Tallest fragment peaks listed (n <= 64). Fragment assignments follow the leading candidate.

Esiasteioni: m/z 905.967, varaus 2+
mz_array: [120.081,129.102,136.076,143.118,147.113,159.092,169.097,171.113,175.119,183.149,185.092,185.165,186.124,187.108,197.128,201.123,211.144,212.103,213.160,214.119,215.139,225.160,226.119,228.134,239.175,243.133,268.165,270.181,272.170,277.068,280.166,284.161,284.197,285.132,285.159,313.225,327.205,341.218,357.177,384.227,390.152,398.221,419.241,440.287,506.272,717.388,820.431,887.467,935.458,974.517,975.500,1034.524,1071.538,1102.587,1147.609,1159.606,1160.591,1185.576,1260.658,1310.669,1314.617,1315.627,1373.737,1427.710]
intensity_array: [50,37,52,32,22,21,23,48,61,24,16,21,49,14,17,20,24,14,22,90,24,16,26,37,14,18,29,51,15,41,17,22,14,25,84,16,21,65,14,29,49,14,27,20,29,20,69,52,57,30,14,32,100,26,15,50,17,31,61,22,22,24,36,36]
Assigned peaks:
  1071.54 y9
  214.12 b2
  285.16 b3
  175.12 y1
  270.18 int VAV
  120.08 F immonium
  186.12 a2
  1427.71 y12
  1185.58 y10
  384.23 b4
  506.27 y4
  419.24 y3
  1315.63 y11 isotope
  1314.62 y11
  284.20 int AVL
  357.18 int LEN
Peptide: NVAVLENPSPFHSPFR (firm)
PTMs: none | Formula: C83H123N23O23 | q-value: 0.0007 | Protein match: Histone chaperone ASF1B (ASF1B, Q9NVP2) | Neutral mass: 1809.919 Da

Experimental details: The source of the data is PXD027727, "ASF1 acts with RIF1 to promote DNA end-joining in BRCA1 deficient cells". Sample from Homo sapiens. The protease here was trypsin. Spectra were recorded on Q Exactive HF using HCD fragmentation.